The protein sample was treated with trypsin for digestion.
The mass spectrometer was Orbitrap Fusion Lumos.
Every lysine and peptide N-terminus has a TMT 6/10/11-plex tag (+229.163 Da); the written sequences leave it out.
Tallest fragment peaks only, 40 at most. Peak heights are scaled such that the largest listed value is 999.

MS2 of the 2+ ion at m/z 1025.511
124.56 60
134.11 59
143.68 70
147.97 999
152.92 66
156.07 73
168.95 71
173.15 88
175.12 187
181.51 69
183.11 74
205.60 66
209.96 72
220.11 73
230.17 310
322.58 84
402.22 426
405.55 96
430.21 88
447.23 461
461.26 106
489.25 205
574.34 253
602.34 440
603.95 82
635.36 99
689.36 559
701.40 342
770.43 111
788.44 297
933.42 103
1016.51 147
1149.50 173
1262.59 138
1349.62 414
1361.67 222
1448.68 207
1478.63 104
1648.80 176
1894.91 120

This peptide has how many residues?
Residues: 17.

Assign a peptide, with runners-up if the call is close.
GDSLVSLSEEDLESGQR (prob. 99%)

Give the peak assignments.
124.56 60 [n/a]
134.11 59 [n/a]
143.68 70 [n/a]
147.97 999 [n/a]
152.92 66 [n/a]
156.07 73 [n/a]
168.95 71 [n/a]
173.15 88 [n/a]
175.12 187 [y1]
181.51 69 [n/a]
183.11 74 [n/a]
205.60 66 [n/a]
209.96 72 [n/a]
220.11 73 [n/a]
230.17 310 [cleaved tag]
322.58 84 [n/a]
402.22 426 [b2]
405.55 96 [n/a]
430.21 88 [y4-NH3]
447.23 461 [y4]
461.26 106 [a3]
489.25 205 [b3]
574.34 253 [a4]
602.34 440 [b4]
603.95 82 [n/a]
635.36 99 [n/a]
689.36 559 [y6]
701.40 342 [b5]
770.43 111 [b6-H2O]
788.44 297 [b6]
933.42 103 [y8]
1016.51 147 [p-H2O^2]
1149.50 173 [y10]
1262.59 138 [y11]
1349.62 414 [y12]
1361.67 222 [b11]
1448.68 207 [y13]
1478.63 104 [n/a]
1648.80 176 [y15]
1894.91 120 [n/a]

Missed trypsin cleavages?
Count: 0.